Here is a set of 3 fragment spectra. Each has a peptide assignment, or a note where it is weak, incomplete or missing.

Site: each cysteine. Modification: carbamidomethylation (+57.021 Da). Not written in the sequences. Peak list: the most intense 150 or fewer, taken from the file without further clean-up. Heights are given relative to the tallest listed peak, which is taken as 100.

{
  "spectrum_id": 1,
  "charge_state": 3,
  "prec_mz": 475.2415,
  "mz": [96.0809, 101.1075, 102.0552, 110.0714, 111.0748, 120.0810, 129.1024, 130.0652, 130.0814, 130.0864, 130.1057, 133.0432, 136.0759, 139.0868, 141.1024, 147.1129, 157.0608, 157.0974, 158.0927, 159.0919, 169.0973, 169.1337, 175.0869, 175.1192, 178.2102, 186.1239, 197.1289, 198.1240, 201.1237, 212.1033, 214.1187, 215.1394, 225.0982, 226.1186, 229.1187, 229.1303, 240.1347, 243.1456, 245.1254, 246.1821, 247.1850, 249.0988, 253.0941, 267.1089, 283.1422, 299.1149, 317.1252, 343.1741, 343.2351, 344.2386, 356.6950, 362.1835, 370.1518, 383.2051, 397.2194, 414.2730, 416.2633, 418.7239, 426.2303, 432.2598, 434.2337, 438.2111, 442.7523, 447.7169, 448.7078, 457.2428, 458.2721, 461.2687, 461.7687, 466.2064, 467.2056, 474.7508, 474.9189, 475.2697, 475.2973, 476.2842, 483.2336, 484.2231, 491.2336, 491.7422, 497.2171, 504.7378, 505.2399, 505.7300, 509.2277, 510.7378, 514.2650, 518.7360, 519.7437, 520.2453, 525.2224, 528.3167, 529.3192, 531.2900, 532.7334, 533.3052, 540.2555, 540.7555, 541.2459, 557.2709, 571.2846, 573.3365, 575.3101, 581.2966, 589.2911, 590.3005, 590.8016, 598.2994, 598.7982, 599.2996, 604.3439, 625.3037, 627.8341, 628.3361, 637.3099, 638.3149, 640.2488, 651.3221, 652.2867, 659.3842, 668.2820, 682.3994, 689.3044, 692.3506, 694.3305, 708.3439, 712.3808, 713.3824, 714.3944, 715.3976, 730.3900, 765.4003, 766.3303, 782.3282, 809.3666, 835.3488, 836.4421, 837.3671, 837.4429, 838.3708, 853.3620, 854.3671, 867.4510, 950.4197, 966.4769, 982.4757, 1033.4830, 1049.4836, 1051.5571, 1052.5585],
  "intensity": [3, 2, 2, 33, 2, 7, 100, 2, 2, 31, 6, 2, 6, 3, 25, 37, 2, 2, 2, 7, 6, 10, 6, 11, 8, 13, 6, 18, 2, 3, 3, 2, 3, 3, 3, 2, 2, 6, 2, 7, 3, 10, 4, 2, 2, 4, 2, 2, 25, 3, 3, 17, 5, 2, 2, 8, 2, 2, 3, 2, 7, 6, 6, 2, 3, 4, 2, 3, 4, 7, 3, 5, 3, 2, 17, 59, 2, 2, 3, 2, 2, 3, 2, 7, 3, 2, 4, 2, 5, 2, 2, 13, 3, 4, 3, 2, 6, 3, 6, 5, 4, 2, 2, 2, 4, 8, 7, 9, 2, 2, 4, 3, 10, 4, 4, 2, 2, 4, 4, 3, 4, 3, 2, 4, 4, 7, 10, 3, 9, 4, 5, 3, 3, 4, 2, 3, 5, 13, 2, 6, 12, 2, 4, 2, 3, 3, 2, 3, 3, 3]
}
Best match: [+42.0106]-GKGGVDHW[+15.9949]NAPVK at M+1
Reliability: 99%
Modifications: acetylation on the N-terminus and oxidation on W8 | Backbone bonds with an ion: 9 of 12 | Observed mass: 1422.703 Da (M+1 peak) | Residues whose order the peaks leave open: G1-K2, G3-V5
Interpreted peaks: 101.1075 Imm-K | 110.0714 Imm-H | 111.0748 Imm-H isotope | 129.1024 y1-H2O | 130.0864 y1-NH3 | 147.1129 y1 | 159.0919 Imm-W | 214.1187 internal-GGV | 243.1456 internal-KGG | 246.1821 y2 | 247.1850 y2 isotope | 283.1422 internal-NAP | 343.2351 y3 | 344.2386 y3 isotope | 414.2730 y4 | 434.2337 y7²⁺ | 483.2336 y8-NH3²⁺ | 491.7422 y8²⁺ | 525.2224 internal-HW[+15.9949]NA | 528.3167 y5 | 529.3192 y5 isotope | 598.2994 y11²⁺ | 598.7982 y11²⁺ isotope | 599.2996 y11²⁺ 2nd isotope | 730.3900 y6 | 867.4510 y7 | 982.4757 y8

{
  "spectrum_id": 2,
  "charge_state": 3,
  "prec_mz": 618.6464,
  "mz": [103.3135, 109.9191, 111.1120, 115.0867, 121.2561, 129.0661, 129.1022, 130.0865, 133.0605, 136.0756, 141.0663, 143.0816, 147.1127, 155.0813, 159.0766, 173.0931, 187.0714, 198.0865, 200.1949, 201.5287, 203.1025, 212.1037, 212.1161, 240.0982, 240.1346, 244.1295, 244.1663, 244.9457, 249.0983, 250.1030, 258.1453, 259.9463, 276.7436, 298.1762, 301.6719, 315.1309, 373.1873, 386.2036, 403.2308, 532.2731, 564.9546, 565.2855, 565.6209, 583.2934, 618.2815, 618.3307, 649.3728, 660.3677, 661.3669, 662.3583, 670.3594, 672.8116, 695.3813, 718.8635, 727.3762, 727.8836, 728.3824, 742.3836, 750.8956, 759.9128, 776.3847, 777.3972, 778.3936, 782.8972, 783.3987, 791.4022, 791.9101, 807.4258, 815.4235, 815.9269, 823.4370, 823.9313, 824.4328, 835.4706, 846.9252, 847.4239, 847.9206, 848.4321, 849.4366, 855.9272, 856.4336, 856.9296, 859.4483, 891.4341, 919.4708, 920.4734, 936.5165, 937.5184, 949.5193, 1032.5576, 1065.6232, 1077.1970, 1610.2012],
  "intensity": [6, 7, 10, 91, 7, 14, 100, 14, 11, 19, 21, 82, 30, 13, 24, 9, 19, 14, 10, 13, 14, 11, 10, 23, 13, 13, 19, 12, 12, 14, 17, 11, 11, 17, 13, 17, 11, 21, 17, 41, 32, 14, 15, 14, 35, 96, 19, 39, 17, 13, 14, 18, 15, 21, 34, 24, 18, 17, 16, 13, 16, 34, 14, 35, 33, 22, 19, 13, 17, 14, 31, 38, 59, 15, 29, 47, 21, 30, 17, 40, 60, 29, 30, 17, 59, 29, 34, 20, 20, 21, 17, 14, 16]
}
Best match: AAEQNM[+15.9949]QKLYKEQQK at M+1
Reliability: 99%
Modifications: oxidation on M6 | Backbone bonds with an ion: 10 of 14 | Observed mass: 1852.917 Da (M+1 peak) | Residues whose order the peaks leave open: M6-K8
Interpreted peaks: 115.0867 a2 | 129.1022 y1-H2O | 130.0865 y1-NH3 | 136.0756 Imm-Y | 143.0816 b2 | 147.1127 y1 | 244.1295 a3 | 258.1453 y2-NH3 | 386.2036 y3-NH3 | 403.2308 y3 | 532.2731 y4 | 660.3677 y5 | 661.3669 y5 isotope | 670.3594 y10²⁺ | 695.3813 y11-CH4SO²⁺ | 718.8635 y11-NH3²⁺ | 727.3762 y11²⁺ | 727.8836 y11²⁺ isotope | 728.3824 y11²⁺ 2nd isotope | 782.8972 y12-NH3²⁺ | 783.3987 y12-NH3²⁺ isotope | 791.4022 y12²⁺ | 791.9101 y12²⁺ isotope | 823.4370 y6 | 823.9313 y13-CH4SO²⁺ | 824.4328 y13-CH4SO²⁺ isotope | 846.9252 y13-H2O²⁺ | 847.4239 y13-H2O²⁺ isotope | 847.9206 y13-H2O²⁺ 2nd isotope | 848.4321 y13-H2O²⁺ 3rd isotope | 855.9272 y13²⁺ | 856.4336 y13²⁺ isotope | 856.9296 y13²⁺ 2nd isotope | 936.5165 y7 | 937.5184 y7 isotope

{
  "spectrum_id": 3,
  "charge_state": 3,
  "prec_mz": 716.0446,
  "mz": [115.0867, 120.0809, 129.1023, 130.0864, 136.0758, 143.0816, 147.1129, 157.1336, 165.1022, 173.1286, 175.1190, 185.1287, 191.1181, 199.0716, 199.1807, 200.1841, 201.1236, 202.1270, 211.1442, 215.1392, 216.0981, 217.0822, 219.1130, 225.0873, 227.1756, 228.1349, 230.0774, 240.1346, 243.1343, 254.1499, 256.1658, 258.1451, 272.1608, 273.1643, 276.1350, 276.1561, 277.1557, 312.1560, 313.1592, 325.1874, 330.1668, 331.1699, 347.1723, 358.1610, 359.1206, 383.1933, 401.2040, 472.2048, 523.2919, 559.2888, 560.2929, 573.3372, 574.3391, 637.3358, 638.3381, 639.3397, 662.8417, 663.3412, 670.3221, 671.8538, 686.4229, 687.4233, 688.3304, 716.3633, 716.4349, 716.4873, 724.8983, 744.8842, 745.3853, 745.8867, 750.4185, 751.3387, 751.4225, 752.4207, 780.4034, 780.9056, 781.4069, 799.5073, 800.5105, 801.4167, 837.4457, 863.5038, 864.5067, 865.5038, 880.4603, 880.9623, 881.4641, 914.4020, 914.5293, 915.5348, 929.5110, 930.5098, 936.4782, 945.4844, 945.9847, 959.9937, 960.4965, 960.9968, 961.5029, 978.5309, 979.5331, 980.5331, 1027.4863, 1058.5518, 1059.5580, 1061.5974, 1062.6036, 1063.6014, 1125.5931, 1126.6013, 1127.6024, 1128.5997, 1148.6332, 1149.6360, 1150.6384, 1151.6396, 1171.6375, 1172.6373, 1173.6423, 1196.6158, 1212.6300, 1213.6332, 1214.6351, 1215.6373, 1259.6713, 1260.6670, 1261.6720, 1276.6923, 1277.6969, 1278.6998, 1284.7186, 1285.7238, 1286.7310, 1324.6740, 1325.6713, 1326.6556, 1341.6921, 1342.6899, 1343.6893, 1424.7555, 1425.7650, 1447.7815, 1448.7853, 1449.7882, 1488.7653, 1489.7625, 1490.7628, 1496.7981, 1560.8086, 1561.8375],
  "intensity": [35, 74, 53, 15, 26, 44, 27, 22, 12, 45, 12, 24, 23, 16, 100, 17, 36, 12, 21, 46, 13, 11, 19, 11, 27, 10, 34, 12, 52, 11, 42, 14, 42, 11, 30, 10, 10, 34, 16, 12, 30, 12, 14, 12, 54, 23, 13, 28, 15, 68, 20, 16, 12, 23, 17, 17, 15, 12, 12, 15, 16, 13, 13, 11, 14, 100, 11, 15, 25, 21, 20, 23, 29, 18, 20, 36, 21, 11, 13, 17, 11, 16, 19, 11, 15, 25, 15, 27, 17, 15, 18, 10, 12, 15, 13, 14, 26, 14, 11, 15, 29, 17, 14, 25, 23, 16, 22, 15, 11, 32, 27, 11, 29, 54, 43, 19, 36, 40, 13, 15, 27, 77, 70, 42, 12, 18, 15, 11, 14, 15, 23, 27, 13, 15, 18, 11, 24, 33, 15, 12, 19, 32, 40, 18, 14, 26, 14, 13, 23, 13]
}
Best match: IIN[+0.9840]DEIYLLEKIEPWEK
Reliability: 80%
Other contenders: IINDEIYLLEKIEPWEK at M+1, 10%
The 1 Da shift has two readings: isotope or deamidation.
Observed mass: 2145.112 Da
Interpreted peaks for the first candidate: 129.1023 y1-H2O | 130.0864 y1-NH3 | 136.0758 Imm-Y | 147.1129 y1 | 199.1807 a2 | 200.1841 a2 isotope | 227.1756 b2 | 258.1451 y2-H2O | 276.1561 y2 | 358.1610 internal-DEI | 559.2888 y4 | 560.2929 y4 isotope | 670.3221 y5-H2O | 688.3304 y5 | 801.4167 y6 | 929.5110 y7 | 930.5098 y7 isotope | 960.4965 y15²⁺ | 960.9968 y15²⁺ isotope | 961.5029 y15²⁺ 2nd isotope | 1058.5518 y8 | 1059.5580 y8 isotope | 1171.6375 y9 | 1172.6373 y9 isotope | 1173.6423 y9 2nd isotope | 1284.7186 y10 | 1285.7238 y10 isotope | 1286.7310 y10 2nd isotope | 1447.7815 y11 | 1448.7853 y11 isotope | 1449.7882 y11 2nd isotope

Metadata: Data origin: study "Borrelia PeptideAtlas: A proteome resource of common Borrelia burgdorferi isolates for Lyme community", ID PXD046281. Origin (species): Borreliella burgdorferi.